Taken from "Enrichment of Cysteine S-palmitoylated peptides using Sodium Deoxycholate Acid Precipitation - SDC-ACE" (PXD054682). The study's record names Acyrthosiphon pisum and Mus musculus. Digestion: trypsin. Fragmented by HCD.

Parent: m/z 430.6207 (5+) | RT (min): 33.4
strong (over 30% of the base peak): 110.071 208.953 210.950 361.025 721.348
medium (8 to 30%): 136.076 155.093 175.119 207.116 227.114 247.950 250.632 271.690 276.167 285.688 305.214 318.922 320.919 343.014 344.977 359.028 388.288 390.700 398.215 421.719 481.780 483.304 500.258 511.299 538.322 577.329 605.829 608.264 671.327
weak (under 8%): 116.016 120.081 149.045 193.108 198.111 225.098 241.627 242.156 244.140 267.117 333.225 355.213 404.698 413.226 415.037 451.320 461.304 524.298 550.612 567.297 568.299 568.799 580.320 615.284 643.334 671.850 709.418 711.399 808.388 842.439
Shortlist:
1) SRPGLC(+57.02)HMYK(+304.21)DSHTR | 0.99
Modified residues: carbamidomethylation on C6 and a TMTpro tag on K10 | Monoisotopic mass: 2148.0642 Da | Precursor error: +1.4 ppm | Matched intensity: 43% | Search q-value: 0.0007 | From protein: Isoform 4 of Myelin basic protein (Mbp, P04370-4)
Fragment assignments: 110.071 = Imm-H, 136.076 = Imm-Y, 175.119 = y1, 198.111 = y3-H2O²⁺, 207.116 = y3²⁺, 227.114 = b2-NH3, 241.627 = y4-H2O²⁺, 244.140 = b2, 250.632 = y4²⁺, 276.167 = y2, 305.214 = cleaved tag, 398.215 = b4, 404.698 = b7²⁺, 413.226 = y3, 483.304 = a5, 500.258 = y4, 511.299 = b5, 524.298 = y6²⁺, 550.612 = b11³⁺, 605.829 = y7²⁺, 615.284 = y5, 643.334 = a6, 671.327 = b6, 711.399 = int(YK(+304.21)D), 808.388 = b7, 842.439 = int(MYK(+304.21)D)